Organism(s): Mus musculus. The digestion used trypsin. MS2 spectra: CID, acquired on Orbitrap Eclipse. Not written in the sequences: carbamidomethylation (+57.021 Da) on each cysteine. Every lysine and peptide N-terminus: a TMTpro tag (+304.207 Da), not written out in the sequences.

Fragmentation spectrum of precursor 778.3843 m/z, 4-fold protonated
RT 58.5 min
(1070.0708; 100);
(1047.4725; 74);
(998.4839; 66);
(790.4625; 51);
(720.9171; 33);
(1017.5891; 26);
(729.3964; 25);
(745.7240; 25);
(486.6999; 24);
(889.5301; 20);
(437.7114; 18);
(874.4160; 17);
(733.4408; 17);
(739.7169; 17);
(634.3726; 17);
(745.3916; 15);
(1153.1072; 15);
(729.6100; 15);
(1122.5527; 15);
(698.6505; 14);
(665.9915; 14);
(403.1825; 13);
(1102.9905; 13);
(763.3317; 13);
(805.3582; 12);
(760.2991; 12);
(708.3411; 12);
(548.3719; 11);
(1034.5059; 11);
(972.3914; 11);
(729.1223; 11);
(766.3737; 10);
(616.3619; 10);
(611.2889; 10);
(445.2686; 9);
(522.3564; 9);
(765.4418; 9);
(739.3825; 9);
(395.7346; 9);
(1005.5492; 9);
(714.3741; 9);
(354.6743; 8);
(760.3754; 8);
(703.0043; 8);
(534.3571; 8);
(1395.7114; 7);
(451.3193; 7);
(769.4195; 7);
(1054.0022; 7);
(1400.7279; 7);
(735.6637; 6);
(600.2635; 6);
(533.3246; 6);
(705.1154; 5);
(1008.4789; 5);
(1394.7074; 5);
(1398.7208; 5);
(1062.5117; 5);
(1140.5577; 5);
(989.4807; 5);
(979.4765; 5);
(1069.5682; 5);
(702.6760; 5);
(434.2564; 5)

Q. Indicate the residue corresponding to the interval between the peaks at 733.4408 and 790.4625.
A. The distance between the peaks is 57.0217, which fits the residue mass of glycine (G), 57.0215.

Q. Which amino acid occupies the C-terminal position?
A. It is arginine (R).

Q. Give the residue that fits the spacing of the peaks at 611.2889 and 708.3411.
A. Gap 97.0522: proline (P), residue mass 97.0528.

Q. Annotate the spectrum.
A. 611.2889 y5; 708.3411 y6 +P; 354.6743 y6^2; 972.3914 y8 +PS[Phospho]; 486.6999 y8^2; 1047.4725 y18^2; 698.6505 y18^3; 434.2564 b1 +E; 533.3246 b2 +V; 634.3726 b3 +T; 733.4408 b4 +V; 790.4625 b5 +G; 889.5301 b6 +V; 1017.5891 b7 +Q; 1005.5492 b16^2; 1070.0708 b17^2 +E; 979.4765 b24^3; 874.4160 y8-98; 437.7114 y8-98^2; 998.4839 y18-98^2; 1062.5117 y19-98^2; 1102.9905 y19-17^2; 1140.5577 y21-98^2; 616.3619 b3-18; 1153.1072 b19-98^2

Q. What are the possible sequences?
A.
1. EVTVGVQPQVRPETGQEPS[Phospho]PPHSDR - very strong, 99%